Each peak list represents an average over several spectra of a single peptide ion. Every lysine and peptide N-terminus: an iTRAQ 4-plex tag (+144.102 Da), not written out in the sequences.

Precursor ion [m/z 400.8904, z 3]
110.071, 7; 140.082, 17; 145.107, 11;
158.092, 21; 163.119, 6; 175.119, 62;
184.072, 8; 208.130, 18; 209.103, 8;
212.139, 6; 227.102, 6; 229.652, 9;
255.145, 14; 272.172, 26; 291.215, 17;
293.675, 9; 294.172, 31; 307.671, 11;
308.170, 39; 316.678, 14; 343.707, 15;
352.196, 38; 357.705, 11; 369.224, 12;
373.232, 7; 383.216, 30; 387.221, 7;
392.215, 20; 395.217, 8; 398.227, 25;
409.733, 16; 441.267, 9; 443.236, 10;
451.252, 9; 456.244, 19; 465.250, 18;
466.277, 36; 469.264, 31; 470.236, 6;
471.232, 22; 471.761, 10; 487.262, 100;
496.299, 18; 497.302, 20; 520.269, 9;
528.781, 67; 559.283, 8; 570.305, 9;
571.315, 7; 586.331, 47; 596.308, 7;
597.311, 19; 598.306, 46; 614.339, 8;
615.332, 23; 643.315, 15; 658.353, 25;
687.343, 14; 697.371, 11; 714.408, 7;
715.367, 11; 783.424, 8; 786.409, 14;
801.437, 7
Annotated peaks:
175.119: y1 +R
272.172: y2 +P
487.262: y4 +SQ
586.331: y5 +V
715.367: y6 +E
786.409: y7 +A
471.761: y8++ +R
208.130: b2++ +NR
615.332: b4 +AE
308.170: b4++
714.408: b5 +V
357.705: b5++
801.437: b6 +S
465.250: b7++ +Q
158.092: y1-NH3
255.145: y2-NH3
470.236: y4-NH3
398.227: b2-NH3
469.264: b3-NH3
598.306: b4-NH3
697.371: b5-NH3
783.424: b6-H2O
392.215: b6-H2O++
456.244: b7-H2O++
395.217: parent-NH3+++
145.107: whole tag
First choice: NRAEVSQPR [secure]
PTMs: only the fixed ones; Bond coverage: 8 of 8

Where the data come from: Species of origin: Plasmodium falciparum. Fragmentation = HCD.